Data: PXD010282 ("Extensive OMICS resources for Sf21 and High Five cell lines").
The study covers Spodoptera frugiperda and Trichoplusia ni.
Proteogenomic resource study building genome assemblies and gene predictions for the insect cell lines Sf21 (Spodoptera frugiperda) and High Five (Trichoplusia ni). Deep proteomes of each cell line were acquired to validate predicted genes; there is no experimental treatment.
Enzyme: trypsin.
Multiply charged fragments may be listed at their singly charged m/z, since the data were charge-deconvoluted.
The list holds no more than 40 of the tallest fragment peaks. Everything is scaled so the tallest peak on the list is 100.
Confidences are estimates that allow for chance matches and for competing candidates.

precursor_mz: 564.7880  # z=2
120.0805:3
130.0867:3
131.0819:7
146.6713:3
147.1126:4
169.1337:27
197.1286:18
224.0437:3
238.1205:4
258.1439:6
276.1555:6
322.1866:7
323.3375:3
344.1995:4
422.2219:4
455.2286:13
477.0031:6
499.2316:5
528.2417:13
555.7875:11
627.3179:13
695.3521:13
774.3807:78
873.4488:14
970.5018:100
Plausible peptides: {"GTPVFVHDEK": 0.99}
Modifications: none; Elemental formula: C51H77N13O16; Precursor mass error: +0.3 ppm; Bonds covered: 7 of 9; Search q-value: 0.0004; Protein's organism: Trichoplusia ni; Observed mass: 1127.561 Da; Order taken from the database: G1-T2, H7-D8
Interpreted peaks: 120.0805 = Imm-F, 130.0867 = y1-NH3, 131.0819 = a2, 147.1126 = y1, 169.1337 = internal-PV-CO, 197.1286 = internal-PV, 238.1205 = b3-H2O, 258.1439 = y2-H2O, 276.1555 = y2, 344.1995 = internal-PVF, 499.2316 = internal-FVHD, 528.2417 = y4, 555.7875 = precursor-H2O 2+, 627.3179 = y5, 695.3521 = internal-PVFVHD, 774.3807 = y6, 873.4488 = y7, 970.5018 = y8